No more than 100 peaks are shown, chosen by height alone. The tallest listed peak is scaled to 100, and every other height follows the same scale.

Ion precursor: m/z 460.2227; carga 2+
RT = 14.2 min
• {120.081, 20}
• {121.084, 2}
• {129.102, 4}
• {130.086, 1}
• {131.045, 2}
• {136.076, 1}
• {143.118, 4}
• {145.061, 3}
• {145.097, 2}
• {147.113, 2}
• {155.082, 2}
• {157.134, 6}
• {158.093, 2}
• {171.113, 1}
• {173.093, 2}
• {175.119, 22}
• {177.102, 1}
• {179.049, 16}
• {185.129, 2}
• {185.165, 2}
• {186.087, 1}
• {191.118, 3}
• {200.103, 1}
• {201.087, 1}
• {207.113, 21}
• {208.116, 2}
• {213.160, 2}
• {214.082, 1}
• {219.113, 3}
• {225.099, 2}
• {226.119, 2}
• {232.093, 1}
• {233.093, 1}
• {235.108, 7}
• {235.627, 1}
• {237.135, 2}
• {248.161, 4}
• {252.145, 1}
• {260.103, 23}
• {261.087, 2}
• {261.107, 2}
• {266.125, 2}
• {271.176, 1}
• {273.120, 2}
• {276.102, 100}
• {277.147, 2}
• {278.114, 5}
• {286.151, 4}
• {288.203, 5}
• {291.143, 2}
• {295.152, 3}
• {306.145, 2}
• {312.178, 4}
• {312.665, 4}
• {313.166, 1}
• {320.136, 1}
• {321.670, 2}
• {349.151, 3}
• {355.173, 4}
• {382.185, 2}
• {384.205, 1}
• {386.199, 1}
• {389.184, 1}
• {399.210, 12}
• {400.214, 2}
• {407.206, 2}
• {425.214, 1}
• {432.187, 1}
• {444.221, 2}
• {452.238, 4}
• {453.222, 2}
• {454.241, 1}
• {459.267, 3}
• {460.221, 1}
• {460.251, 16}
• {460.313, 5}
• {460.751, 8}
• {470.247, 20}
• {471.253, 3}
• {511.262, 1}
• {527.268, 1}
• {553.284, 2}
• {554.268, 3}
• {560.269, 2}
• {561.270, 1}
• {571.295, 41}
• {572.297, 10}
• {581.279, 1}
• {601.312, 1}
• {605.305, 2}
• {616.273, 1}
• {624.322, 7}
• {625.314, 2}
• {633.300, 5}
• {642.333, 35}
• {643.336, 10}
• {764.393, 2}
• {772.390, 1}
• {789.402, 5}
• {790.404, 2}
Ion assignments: 120.081 imm F, 121.084 imm F M+1, 131.045 b1, 145.097 internal-AT-CO, 155.082 internal-AT-H2O, 158.093 y1-NH3, 173.093 internal-AT, 175.119 y1, 191.118 internal-FA-CO, 219.113 internal-FA, 225.099 internal-SH, 235.627 y4²⁺, 260.103 b2-H2O, 261.107 b2-H2O M+1, 277.147 y5-H2O²⁺, 278.114 b2, 286.151 y5²⁺, 295.152 y2-NH3, 312.178 y2, 312.665 y6-H2O²⁺, 313.166 y6-H2O²⁺ M+1, 321.670 y6²⁺, 349.151 b3, 382.185 y3-NH3, 386.199 y7-H2O²⁺, 399.210 y3, 400.214 y3 M+1, 432.187 b4-H2O, 452.238 y4-H2O, 453.222 y4-NH3, 460.221 prec²⁺, 470.247 y4, 471.253 y4 M+1, 553.284 y5-H2O, 554.268 y5-NH3, 571.295 y5, 572.297 y5 M+1, 624.322 y6-H2O, 642.333 y6, 643.336 y6 M+1, 789.402 y7, 790.404 y7 M+1
Sequence: (+43.01)-SFATASHR
Conf.: almost certain, 99%
Modified residues: carbamylation on the N-terminus | Elemental formula: C38H58N14O13 | Mass error: +0.1 ppm | Cleavages seen: 7 of 7

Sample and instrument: Species of origin: Homo sapiens. Sample details: clinical group: histologically normal; time: adult; material: monocytes; extract: basic reversed-phase peptide fractionation; method: basic reversed-phase fractionation, LTQ Orbitrap Elite; fraction: 27. Digest: trypsin. Dissociation method: HCD.